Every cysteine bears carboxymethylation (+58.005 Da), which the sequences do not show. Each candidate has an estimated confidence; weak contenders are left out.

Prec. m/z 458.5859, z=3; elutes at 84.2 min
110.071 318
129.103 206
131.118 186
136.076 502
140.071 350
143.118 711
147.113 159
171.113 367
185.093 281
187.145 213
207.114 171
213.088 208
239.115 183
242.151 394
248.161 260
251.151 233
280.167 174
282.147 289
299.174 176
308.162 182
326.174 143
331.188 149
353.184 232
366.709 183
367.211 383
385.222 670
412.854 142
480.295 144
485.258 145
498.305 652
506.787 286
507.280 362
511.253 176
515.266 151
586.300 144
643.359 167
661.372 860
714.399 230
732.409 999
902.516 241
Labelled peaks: [(110.071, "imm(H)"), (129.103, "y1-H2O+"), (136.076, "imm(Y)"), (143.118, "int GL-CO"), (147.113, "y1+"), (171.113, "int GL"), (213.088, "b2-H2O+"), (239.115, "int HT"), (242.151, "int LQ"), (248.161, "y2+"), (251.151, "int LH"), (299.174, "int LQG"), (326.174, "b3-H2O+"), (331.188, "y5++"), (366.709, "y6++"), (367.211, "y3-H2O+"), (385.222, "y3+"), (480.295, "y4-H2O+"), (498.305, "y4+"), (506.787, "y9-H2O++"), (507.280, "y9-NH3++"), (511.253, "b5-H2O+"), (515.266, "int YLHT"), (643.359, "y5-H2O+"), (661.372, "y5+"), (714.399, "y6-H2O+"), (732.409, "y6+"), (902.516, "y8+")]
Potential peptides:
- ETLQGLAYLHTK [99%]
Chemical formula: C62H100N16O19; Error: +0.6 ppm; Share of listed intensity explained: 79%; Cleavages seen: 7 of 11; Source protein: Mitogen-activated protein kinase kinase kinase kinase 5 (MAP4K5, Q9Y4K4); Position in protein: 123-134; Precursor neutral mass: 1372.736 Da; Stretches of unproven order: E1-Q4, G5-L6

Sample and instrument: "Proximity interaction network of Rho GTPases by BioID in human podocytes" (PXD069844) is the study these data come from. The origin of the sample is Homo sapiens. Experimental condition: material: immortalized podocytes, streptavidin pulldown; treatment: BioID bait Rac1; genotype: wild type. Proteolysis: trypsin. Acquisition was done on Orbitrap Fusion.